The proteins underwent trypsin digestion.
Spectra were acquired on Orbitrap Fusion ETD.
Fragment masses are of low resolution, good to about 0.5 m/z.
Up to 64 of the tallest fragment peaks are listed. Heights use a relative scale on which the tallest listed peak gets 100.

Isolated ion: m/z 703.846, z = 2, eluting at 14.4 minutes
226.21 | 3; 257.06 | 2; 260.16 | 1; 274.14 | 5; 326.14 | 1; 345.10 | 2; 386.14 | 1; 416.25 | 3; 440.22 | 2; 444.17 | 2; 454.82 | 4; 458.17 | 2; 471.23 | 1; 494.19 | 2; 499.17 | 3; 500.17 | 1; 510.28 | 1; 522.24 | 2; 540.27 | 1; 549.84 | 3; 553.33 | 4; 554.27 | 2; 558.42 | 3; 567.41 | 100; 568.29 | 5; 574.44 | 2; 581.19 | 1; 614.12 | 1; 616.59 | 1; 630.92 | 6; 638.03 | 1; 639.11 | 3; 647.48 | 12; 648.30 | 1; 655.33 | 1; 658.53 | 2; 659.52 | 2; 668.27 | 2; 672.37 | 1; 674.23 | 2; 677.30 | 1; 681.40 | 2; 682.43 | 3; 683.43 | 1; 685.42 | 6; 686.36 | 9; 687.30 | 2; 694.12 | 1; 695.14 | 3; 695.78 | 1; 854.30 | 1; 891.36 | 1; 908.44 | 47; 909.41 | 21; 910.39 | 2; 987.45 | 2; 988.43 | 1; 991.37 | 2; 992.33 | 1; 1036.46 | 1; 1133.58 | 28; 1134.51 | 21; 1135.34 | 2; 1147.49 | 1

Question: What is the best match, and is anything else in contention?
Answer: IC(cam)PQPEEHRIQ
Estimated confidence: near certain

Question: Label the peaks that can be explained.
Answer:
567.41	y9++
908.44	y7
1133.58	y9
909.41	y7 iso1
1134.51	y9 iso1
647.48	y10++
630.92	b10++
274.14	b2
553.33	y4
454.82	y7++
682.43	y5
499.17	b4
558.42	y9-H2O++
416.25	y3
554.27	y4 iso1
500.17	b4 iso1
683.43	y5 iso1

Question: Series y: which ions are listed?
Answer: y3, y4, y5, y7, y9 and y10.